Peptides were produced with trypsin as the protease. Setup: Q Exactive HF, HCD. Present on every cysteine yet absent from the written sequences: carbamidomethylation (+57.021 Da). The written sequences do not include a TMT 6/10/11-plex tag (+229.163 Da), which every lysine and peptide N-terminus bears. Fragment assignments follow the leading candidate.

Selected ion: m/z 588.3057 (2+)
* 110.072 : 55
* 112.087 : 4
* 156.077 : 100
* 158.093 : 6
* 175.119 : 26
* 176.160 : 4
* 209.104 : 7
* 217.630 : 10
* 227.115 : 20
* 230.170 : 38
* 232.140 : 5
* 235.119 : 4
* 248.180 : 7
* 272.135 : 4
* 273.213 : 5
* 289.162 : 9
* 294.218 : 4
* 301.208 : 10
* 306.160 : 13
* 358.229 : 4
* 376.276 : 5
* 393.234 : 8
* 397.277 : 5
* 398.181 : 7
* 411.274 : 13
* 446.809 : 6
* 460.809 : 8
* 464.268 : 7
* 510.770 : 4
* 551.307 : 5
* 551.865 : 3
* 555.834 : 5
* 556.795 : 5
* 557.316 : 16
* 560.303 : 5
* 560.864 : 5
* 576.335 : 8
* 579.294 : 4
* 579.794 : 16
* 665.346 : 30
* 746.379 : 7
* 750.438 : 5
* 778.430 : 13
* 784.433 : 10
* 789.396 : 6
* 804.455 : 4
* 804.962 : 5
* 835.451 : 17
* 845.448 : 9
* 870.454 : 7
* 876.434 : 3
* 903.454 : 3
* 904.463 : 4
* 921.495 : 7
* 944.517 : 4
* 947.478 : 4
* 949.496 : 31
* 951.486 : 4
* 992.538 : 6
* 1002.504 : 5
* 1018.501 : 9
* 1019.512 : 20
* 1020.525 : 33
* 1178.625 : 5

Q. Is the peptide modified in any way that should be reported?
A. No, none.

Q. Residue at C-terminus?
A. H = histidine.

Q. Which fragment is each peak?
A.
156.077 → y1+
227.115 → y2+
398.181 → y4+
301.208 → b1+
464.268 → b2+
551.307 → b3+
665.346 → b4+
778.430 → b5+
835.451 → b6+
949.496 → b7+
1020.525 → b8+
209.104 → y2-H2O+
273.213 → a1+
750.438 → a5+
921.495 → a7+
992.538 → a8+
579.294 → parent-H2O++
579.794 → parent-NH3++
110.072 → Imm-H
230.170 → cleaved tag

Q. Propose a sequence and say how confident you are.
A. AYSNLGNAH
Confidence: 99%
Next best: none found

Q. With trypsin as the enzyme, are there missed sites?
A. No, none.

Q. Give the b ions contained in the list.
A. b1, b2, b3, b4, b5, b6, b7 and b8.